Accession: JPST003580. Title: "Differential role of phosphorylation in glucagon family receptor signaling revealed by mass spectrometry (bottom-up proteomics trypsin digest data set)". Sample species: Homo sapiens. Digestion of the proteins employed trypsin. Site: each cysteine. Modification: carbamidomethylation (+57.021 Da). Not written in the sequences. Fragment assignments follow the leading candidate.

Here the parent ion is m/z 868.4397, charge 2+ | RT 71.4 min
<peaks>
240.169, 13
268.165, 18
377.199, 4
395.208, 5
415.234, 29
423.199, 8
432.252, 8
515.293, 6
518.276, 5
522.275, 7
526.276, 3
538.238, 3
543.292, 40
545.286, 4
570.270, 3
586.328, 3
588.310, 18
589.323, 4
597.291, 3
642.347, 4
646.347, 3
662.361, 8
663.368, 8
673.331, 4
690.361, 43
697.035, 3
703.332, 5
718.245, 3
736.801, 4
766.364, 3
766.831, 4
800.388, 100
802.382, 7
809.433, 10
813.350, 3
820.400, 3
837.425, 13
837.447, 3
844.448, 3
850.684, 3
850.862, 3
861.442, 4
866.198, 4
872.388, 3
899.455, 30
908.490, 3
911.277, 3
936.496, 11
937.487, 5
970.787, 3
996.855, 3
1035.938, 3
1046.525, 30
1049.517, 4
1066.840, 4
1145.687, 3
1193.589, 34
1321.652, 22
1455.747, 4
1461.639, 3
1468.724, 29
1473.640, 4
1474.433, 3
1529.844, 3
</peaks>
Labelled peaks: y6 837.447 | b8 899.455 | b9 1046.525 | y9-H2O++ 588.310
Top hit: EQTLAQIDFMQKQR
ID confidence: possible